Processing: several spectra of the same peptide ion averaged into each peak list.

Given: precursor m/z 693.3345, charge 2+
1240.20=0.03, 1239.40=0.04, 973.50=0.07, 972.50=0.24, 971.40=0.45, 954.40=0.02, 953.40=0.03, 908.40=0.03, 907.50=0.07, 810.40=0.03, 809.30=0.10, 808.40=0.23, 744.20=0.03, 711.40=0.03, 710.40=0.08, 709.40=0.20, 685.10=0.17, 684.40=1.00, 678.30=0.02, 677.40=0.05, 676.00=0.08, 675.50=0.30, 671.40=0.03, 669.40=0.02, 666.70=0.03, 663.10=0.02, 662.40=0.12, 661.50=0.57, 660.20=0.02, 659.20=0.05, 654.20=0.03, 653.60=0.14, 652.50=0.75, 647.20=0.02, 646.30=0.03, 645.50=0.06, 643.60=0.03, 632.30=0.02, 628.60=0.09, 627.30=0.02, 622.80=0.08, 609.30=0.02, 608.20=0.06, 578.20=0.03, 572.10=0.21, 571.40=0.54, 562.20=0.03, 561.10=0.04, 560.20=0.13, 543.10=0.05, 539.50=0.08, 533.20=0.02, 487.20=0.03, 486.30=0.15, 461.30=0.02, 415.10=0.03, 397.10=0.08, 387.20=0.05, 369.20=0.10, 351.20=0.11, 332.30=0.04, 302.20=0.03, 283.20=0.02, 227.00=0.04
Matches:
- EDGIYVTM[Oxidation]EGKK - confident, 99%
Mods: oxidation on M8 | Elemental formula: C59H96N14O22S | Theoretical neutral mass: 1384.6544 Da | Matched intensity: 53% | Cleavages seen: 9 of 11 | Protein's organism: Escherichia coli | Order not fixed by the main ion series: G10-K12
Ions assigned: 227.00 -> b2-H2O+, 302.20 -> b3+, 332.30 -> y3+, 387.20 -> a4+, 397.10 -> b4-H2O+, 415.10 -> b4+, 461.30 -> y4+, 486.30 -> y8++, 560.20 -> b5-H2O+, 561.10 -> b5-H2O+ isotope, 571.40 -> y10++, 578.20 -> b5+, 608.20 -> y5+, 609.30 -> y5+ isotope, 628.60 -> y11++, 659.20 -> b6-H2O+, 660.20 -> b6-H2O+ isotope, 677.40 -> b6+, 678.30 -> b6+ isotope, 684.40 -> precursor-H2O++, 709.40 -> y6+, 710.40 -> y6+ isotope, 808.40 -> y7+, 809.30 -> y7+ isotope, 907.50 -> b8-H2O+, 908.40 -> b8-H2O+ isotope, 953.40 -> y8-H2O+, 971.40 -> y8+, 972.50 -> y8+ isotope

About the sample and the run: In terms of species, the sample is from Escherichia coli. The fragmentation method was CID. Low-resolution MS/MS; allow 0.5 m/z on fragment masses.